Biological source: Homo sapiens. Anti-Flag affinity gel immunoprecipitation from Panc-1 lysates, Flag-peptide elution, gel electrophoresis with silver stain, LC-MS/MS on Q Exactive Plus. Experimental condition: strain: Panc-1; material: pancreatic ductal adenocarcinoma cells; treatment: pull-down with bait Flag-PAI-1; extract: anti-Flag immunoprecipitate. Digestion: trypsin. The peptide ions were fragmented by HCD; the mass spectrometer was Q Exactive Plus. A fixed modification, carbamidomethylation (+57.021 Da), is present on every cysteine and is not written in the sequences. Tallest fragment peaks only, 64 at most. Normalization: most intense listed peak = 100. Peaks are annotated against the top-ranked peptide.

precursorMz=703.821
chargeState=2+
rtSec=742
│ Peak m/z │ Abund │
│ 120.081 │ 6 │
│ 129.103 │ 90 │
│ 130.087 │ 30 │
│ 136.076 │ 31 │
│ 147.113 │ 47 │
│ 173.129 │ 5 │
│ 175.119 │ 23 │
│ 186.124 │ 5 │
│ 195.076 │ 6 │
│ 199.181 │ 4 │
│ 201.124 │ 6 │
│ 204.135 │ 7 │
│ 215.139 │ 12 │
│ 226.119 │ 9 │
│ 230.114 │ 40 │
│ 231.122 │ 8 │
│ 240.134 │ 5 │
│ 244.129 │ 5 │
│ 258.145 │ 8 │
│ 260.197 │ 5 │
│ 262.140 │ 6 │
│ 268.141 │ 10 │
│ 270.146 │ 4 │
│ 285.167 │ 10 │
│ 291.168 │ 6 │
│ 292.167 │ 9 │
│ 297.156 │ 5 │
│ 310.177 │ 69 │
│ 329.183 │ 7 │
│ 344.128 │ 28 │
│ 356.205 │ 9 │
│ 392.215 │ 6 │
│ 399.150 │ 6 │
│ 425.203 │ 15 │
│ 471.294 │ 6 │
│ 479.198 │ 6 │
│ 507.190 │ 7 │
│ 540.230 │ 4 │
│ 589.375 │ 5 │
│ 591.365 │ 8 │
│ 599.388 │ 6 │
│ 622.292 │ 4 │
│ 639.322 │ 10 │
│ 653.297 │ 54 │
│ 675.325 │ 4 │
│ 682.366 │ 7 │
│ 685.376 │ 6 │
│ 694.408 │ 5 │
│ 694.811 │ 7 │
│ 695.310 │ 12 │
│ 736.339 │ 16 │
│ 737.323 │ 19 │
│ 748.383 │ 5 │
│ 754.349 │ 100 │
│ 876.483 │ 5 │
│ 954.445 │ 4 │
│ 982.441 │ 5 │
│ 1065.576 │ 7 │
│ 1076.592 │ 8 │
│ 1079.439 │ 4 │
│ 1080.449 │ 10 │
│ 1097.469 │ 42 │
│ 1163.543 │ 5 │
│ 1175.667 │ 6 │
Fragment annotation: {"147.113": "y1 +K", "310.177": "y2 +Y", "425.203": "y3 +D", "653.297": "y5 +PM", "285.167": "b2 +QR", "356.205": "b3 +A", "639.322": "b6 +PGE", "754.349": "b7 +D", "982.441": "b9 +PM", "1097.469": "b10 +D", "129.103": "y1-H2O", "130.087": "y1-NH3", "292.167": "y2-H2O", "268.141": "b2-NH3", "622.292": "b6-NH3", "736.339": "b7-H2O", "737.323": "b7-NH3", "1080.449": "b10-NH3", "540.230": "b10-H2O^2+", "954.445": "a9", "694.811": "parent-H2O^2+", "695.310": "parent-NH3^2+", "226.119": "internal APG", "344.128": "internal DPM", "399.150": "internal PGED", "507.190": "internal PMDY", "136.076": "immonium Y"}
Suggested sequence: QRAPGEDPMDYK
Match confidence: 99%
Share of listed intensity explained: 71%
Cleavages seen: 7 of 11
Precursor neutral mass: 1405.627 Da
Order not fixed by the main ion series: Q1-R2, P4-E6, P8-M9